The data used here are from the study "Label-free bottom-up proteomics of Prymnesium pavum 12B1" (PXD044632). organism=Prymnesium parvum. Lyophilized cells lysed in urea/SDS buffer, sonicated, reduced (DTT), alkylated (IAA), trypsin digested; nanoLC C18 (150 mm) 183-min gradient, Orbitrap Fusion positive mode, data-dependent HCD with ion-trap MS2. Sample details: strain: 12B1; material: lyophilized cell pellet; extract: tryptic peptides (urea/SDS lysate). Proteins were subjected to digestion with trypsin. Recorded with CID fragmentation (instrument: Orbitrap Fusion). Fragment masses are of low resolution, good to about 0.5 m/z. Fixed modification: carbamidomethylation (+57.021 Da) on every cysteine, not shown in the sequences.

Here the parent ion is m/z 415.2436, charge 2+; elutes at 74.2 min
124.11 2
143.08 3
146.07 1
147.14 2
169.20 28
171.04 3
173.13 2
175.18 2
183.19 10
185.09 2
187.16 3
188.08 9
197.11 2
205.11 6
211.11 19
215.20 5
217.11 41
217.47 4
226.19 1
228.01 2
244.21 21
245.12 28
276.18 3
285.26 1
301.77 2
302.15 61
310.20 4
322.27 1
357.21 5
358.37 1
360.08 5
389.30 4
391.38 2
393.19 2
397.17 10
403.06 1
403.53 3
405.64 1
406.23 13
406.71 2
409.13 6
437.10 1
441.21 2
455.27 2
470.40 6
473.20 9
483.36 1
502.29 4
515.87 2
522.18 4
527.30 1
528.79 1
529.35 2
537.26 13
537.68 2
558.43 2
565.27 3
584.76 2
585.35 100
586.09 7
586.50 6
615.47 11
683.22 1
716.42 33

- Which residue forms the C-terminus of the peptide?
  Lysine [K].

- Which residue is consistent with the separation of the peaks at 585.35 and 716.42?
  Gap 131.07: methionine (M), residue mass 131.04.

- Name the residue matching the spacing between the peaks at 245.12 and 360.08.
  It works out to 114.96, which fits aspartate (D) (residue mass 115.03).

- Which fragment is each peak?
  - 244.21: y2
- 357.21: y3
- 470.40: y4
- 585.35: y5
- 716.42: y6
- 245.12: b2
- 360.08: b3
- 473.20: b4
- 217.11: a2
- 406.23: precursor-H2O 2+
- 358.37: y3 M+1

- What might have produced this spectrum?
  * IMDLIPK, confident

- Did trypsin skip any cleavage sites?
  It has none.

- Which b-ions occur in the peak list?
  b2, b3 and b4.